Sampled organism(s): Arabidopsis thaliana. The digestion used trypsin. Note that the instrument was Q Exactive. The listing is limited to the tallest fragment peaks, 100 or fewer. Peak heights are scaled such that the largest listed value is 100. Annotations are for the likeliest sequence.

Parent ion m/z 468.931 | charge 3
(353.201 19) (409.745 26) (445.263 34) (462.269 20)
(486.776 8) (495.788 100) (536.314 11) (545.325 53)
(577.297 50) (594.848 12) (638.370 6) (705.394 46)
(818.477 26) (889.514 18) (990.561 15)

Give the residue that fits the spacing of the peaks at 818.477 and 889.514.
Gap 71.037: alanine (A), residue mass 71.037.

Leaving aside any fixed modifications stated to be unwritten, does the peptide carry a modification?
No, none.

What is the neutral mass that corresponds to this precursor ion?
It is 1403.771 Da, since (m/z − 1.00728) × 3 gives that value.

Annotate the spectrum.
353.201 is y6++, 409.745 is y7++, 445.263 is y8++, 462.269 is y4, 486.776 is y9-H2O++, 495.788 is y9++, 536.314 is y10-H2O++, 545.325 is y10++, 577.297 is y5, 594.848 is y11++, 638.370 is y12++, 705.394 is y6, 818.477 is y7, 889.514 is y8, 990.561 is y9

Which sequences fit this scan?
{"ESVVTALKDSLSR": 0.99}

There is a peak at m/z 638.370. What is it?
The m/z 638.370 peak is y12++, meaning the last 12 residues (SVVTALKDSLSR), charge 2+.

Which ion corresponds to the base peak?
Ion: y9++. m/z: 495.788. Corresponds to the last 9 residues (TALKDSLSR), charge 2+.